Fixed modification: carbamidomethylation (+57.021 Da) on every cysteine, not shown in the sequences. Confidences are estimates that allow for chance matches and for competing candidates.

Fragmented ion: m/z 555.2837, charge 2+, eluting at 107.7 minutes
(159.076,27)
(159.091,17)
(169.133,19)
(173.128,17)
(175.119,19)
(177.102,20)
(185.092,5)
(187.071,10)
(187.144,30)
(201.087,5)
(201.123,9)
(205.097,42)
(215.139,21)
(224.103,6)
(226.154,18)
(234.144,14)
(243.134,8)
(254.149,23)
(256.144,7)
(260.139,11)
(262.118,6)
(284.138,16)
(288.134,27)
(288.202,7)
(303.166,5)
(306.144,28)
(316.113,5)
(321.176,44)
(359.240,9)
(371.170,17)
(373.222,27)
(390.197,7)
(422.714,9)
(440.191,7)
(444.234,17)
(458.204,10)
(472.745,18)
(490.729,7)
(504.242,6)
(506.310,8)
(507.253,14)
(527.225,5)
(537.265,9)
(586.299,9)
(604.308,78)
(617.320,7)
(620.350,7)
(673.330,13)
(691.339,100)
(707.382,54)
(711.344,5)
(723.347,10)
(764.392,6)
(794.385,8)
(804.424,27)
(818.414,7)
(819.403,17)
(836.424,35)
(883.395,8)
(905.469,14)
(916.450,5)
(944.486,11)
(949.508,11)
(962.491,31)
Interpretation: FGTISPWSSK, 0.99
Modifications: none
Chemical formula: C52H76N12O15
Bond coverage: 8 of 9
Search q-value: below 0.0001
From protein: Phosphoribosylformylglycinamidine synthase (purL, Q9HXN2)
Organism: Pseudomonas aeruginosa
Order taken from the database: S9-K10
Assigned peaks: 234.144 y2 | 321.176 y3 | 507.253 y4 | 604.308 y5 | 691.339 y6 | 804.424 y7 | 905.469 y8 | 962.491 y9 | 205.097 b2 | 306.144 b3 | 303.166 y3-H2O | 586.299 y5-H2O | 673.330 y6-H2O | 444.234 y8-H2O^2+ | 944.486 y9-H2O | 472.745 y9-H2O^2+ | 288.134 b3-H2O | 177.102 a2 | 173.128 internal IS-CO | 185.092 internal SP | 187.144 internal TI-CO | 201.123 internal IS | 215.139 internal TI | 256.144 internal PW-CO | 284.138 internal PW | 371.170 internal SPW | 458.204 internal SPWS | 159.091 imm. W
Probable second peptide in the scan: ASLESNFALR [z=2] - 159.076 b2 | 175.119 y1 | 288.202 y2 | 359.240 y3 | 506.310 y4 | 620.350 y5 | 707.382 y6 | 836.424 y7 | 949.508 y8

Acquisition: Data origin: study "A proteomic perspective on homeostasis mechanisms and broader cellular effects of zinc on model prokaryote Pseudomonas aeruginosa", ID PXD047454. The sample was sourced from Pseudomonas aeruginosa PAO1. Conditions of this sample: material: cells; medium: M9 minimal medium; time: 16 h (mid-log phase). The protease used was trypsin. The peptides were measured on Q Exactive.